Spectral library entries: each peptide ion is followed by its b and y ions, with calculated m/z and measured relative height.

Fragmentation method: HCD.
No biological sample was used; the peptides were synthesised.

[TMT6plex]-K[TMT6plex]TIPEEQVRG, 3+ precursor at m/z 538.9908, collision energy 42
1) 1028.537, 16% y9+
2) 927.489, 7% y8+
3) 814.405, 100% y7+
4) 801.560, 9% b3+
5) 717.353, 12% y6+
6) 692.416, 8% b8++
7) 688.476, 8% b2+
8) 642.882, 20% b7++
9) 588.310, 27% y5+
10) 578.853, 34% b6++
11) 514.331, 40% b5++
12) 459.267, 20% y4+
13) 407.706, 6% y7++
14) 401.284, 60% b3++
15) 344.742, 89% b2++
16) 331.209, 7% y3+
17) 294.218, 23% b1++
18) 232.140, 7% y2+

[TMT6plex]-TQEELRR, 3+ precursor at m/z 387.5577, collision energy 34
1) 830.446, 3% y6+
2) 717.362, 25% b4+
3) 588.319, 34% b3+
4) 573.347, 4% y4+
5) 493.777, 16% b6++
6) 459.276, 29% b2+
7) 444.304, 5% y3+
8) 415.728, 8% y6++
9) 351.698, 3% y5++
10) 331.218, 22% b1+
11) 287.177, 31% y4++
12) 222.656, 100% y3++
13) 175.119, 60% y1+

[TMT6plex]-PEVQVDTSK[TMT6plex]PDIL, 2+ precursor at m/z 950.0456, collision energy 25
1) 1443.826, 4% y11+
2) 1442.826, 2% b9+
3) 1344.757, 5% y10+
4) 1216.699, 3% y9+
5) 1117.630, 5% y8+
6) 1085.568, 2% b8+
7) 1002.603, 17% y7+
8) 998.536, 2% b7+
9) 901.556, 3% y6+
10) 897.488, 20% b6+
11) 884.498, 29% b12++
12) 827.956, 100% b11++
13) 814.524, 3% y5+
14) 782.461, 9% b5+
15) 722.416, 36% y11++
16) 721.916, 44% b9++
17) 683.393, 9% b4+
18) 555.334, 12% b3+
19) 457.266, 6% y4+
20) 456.266, 13% b2+

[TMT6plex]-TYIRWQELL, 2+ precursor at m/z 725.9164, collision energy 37
1) 1206.647, 7% b7+
2) 1120.615, 21% y8+
3) 1077.604, 2% b6+
4) 957.552, 8% y7+
5) 949.546, 4% b5+
6) 844.468, 8% y6+
7) 763.466, 7% b4+
8) 688.366, 2% y5+
9) 660.369, 33% b8++
10) 607.365, 31% b3+
11) 603.827, 100% b7++
12) 539.306, 18% b6++
13) 494.281, 32% b2+
14) 475.276, 7% b5++
15) 382.237, 33% b4++
16) 374.229, 1% y3+
17) 331.218, 24% b1+
18) 245.186, 15% y2+
19) 132.102, 9% y1+

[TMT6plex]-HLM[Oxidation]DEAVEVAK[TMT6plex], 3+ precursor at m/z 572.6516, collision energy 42
1) 1170.566, 1% b8+
2) 1041.524, 1% b7+
3) 942.455, 15% b6+
4) 871.418, 11% b5+
5) 845.529, 4% y6+
6) 774.492, 8% y5+
7) 742.376, 11% b4+
8) 675.424, 38% y4+
9) 627.349, 11% b3+
10) 546.381, 45% y3+
11) 480.313, 38% b2+
12) 471.731, 32% b6++
13) 447.313, 100% y2+
14) 436.213, 60% b5++
15) 376.276, 60% y1+
16) 371.691, 81% b4++
17) 367.229, 53% b1+
18) 314.178, 24% b3++
19) 240.660, 8% b2++
20) 224.160, 3% y2++
21) 184.118, 2% b1++

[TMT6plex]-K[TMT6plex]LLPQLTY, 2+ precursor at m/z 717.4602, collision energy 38
1) 1151.792, 2% b6+
2) 1038.708, 8% b5+
3) 813.596, 29% b3+
4) 700.512, 19% b2+
5) 626.923, 15% b7++
6) 621.324, 5% y5+
7) 587.428, 16% b1+
8) 576.399, 32% b6++
9) 519.857, 100% b5++
10) 455.828, 9% b4++
11) 283.129, 10% y2+
12) 182.081, 6% y1+

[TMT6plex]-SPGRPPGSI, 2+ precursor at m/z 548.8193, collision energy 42
1) 780.436, 34% y8+
2) 683.383, 3% y7+
3) 627.378, 5% b4+
4) 626.362, 2% y6+
5) 483.272, 11% b8++
6) 470.261, 100% y5+
7) 439.756, 4% b7++
8) 390.722, 2% y8++
9) 373.208, 24% y4+
10) 362.719, 2% b5++
11) 317.202, 64% b1+
12) 314.192, 10% b4++
13) 276.155, 1% y3+
14) 219.134, 8% y2+
15) 132.102, 7% y1+

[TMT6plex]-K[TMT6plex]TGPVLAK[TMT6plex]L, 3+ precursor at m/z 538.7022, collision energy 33
1) 1054.703, 5% b6+
2) 1027.671, 11% y8+
3) 941.618, 8% b5+
4) 926.624, 12% y7+
5) 869.602, 18% y6+
6) 772.549, 9% y5+
7) 745.497, 11% b3+
8) 673.481, 58% y4+
9) 587.428, 9% b1+
10) 563.373, 42% b7++
11) 560.397, 71% y3+
12) 527.855, 97% b6++
13) 489.360, 33% y2+
14) 471.313, 100% b5++
15) 463.815, 3% y7++
16) 435.305, 9% y6++
17) 421.779, 12% b4++
18) 373.252, 55% b3++
19) 344.742, 30% b2++
20) 294.218, 23% b1++

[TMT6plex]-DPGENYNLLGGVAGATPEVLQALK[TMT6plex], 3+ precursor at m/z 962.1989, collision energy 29
1) 1758.886, 8% b16+
2) 1657.838, 8% b15+
3) 1586.801, 4% b14+
4) 1529.780, 8% b13+
5) 1458.743, 15% b12+
6) 1426.847, 23% y12+
7) 1359.674, 15% b11+
8) 1355.810, 31% y11+
9) 1302.653, 8% b10+
10) 1298.788, 8% y10+
11) 1245.631, 27% b9+
12) 1227.751, 23% y9+
13) 1132.547, 35% b8+
14) 1126.703, 100% y8+
15) 1019.463, 31% b7+
16) 905.420, 12% b6+
17) 900.608, 8% y6+
18) 801.540, 19% y5+
19) 742.357, 12% b5+
20) 688.456, 23% y4+
21) 628.314, 8% b4+
22) 614.379, 4% y9++
23) 563.855, 15% y8++
24) 560.397, 23% y3+
25) 489.360, 19% y2+
26) 376.276, 35% y1+
27) 345.197, 12% b1+

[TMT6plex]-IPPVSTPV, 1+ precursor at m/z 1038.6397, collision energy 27
1) 824.508, 19% b6+
2) 723.460, 6% b5+
3) 696.393, 100% y7+
4) 636.428, 7% b4+
5) 440.307, 3% b2+
6) 343.254, 18% b1+

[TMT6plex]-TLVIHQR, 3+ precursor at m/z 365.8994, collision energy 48
1) 553.320, 2% y4+
2) 543.370, 3% b3+
3) 444.302, 33% b2+
4) 440.236, 10% y3+
5) 331.218, 100% b1+
6) 303.178, 16% y2+
7) 220.622, 4% y3++
8) 175.119, 30% y1+

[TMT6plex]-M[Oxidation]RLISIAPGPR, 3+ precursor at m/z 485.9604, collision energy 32
1) 923.567, 20% y9+
2) 810.483, 19% y8+
3) 697.399, 49% y7+
4) 610.367, 35% y6+
5) 592.855, 41% b9++
6) 564.344, 6% b8++
7) 540.338, 32% y10++
8) 515.818, 52% b7++
9) 497.283, 64% y5+
10) 480.299, 25% b6++
11) 426.246, 100% y4+
12) 423.757, 9% b5++
13) 380.241, 4% b4++
14) 329.193, 6% y3+
15) 272.172, 4% y2+
16) 267.157, 17% b2++
17) 249.145, 9% y5++
18) 213.627, 30% y4++
19) 175.119, 35% y1+

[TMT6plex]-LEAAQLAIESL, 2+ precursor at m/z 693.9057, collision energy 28
1) 1168.677, 14% b9+
2) 1039.635, 40% b8+
3) 926.551, 100% b7+
4) 855.514, 35% b6+
5) 742.430, 58% b5+
6) 614.371, 9% b4+
7) 543.334, 5% b3+
8) 532.298, 2% y5+
9) 461.261, 7% y4+
10) 348.177, 19% y3+
11) 219.134, 33% y2+
12) 132.102, 16% y1+

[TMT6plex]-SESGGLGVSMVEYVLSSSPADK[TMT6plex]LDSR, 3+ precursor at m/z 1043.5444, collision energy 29
1) 1998.989, 2% b18+
2) 1895.991, 5% y15+
3) 1824.925, 2% b16+
4) 1766.949, 5% y14+
5) 1737.893, 5% b15+
6) 1624.809, 10% b14+
7) 1603.885, 10% y13+
8) 1525.741, 9% b13+
9) 1504.817, 32% y12+
10) 1477.757, 6% b25++
11) 1434.241, 58% b24++
12) 1406.715, 2% y25++
13) 1391.733, 37% y11+
14) 1376.728, 3% b23++
15) 1362.677, 26% b12+
16) 1342.194, 8% y24++
17) 1320.186, 3% b22++
18) 1304.701, 21% y10+
19) 1298.678, 3% y23++
20) 1233.635, 14% b11+
21) 1217.669, 17% y9+
22) 1185.115, 6% y20++
23) 1134.566, 22% b10+
24) 1130.637, 35% y8+
25) 1107.070, 7% y18++
26) 1063.554, 3% y17++
27) 1003.526, 18% b9+
28) 998.033, 2% y16++
29) 962.547, 2% y6+
30) 948.499, 9% y15++
31) 916.494, 36% b8+
32) 883.978, 13% y14++
33) 847.520, 13% y5+
34) 817.425, 16% b7+
35) 802.446, 7% y13++
36) 760.404, 18% b6+
37) 752.912, 12% y12++
38) 696.370, 10% y11++
39) 652.854, 3% y10++
40) 647.320, 7% b5+
41) 609.338, 5% y9++
42) 590.298, 4% b4+
43) 565.822, 14% y8++
44) 533.277, 5% b3+
45) 490.262, 2% y4+
46) 481.777, 2% y6++
47) 446.245, 10% b2+
48) 424.264, 62% y5++
49) 377.178, 4% y3+
50) 317.202, 5% b1+
51) 262.151, 100% y2+
52) 175.119, 5% y1+